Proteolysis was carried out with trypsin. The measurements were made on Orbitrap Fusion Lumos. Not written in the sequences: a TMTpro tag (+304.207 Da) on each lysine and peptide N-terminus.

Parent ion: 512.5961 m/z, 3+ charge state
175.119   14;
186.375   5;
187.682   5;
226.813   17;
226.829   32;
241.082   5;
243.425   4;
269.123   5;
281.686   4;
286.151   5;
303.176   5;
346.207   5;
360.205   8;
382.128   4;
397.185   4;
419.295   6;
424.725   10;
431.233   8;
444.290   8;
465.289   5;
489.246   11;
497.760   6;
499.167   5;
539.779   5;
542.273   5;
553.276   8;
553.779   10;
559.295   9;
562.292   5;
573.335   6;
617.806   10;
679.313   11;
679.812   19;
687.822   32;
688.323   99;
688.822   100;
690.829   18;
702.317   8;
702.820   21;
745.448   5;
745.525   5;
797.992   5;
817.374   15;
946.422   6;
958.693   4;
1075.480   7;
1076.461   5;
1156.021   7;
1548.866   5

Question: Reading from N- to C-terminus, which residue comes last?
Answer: R (arginine).

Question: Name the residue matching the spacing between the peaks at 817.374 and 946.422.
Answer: The difference is 129.048, which corresponds to glutamate (E), residue mass 129.043.

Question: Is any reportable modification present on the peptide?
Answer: No, nothing to report.

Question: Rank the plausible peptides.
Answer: REEEEQQQR [99%]

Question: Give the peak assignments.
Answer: y1 (175.119), y2 (303.176), y3 (431.233), y4 (559.295), y6 (817.374), y7 (946.422), b3²⁺ (360.205), b4²⁺ (424.725), b5²⁺ (489.246), b6²⁺ (553.276), y2-NH3 (286.151), y4-NH3 (542.273), b2-NH3 (573.335), b6²⁺ M+1 (553.779)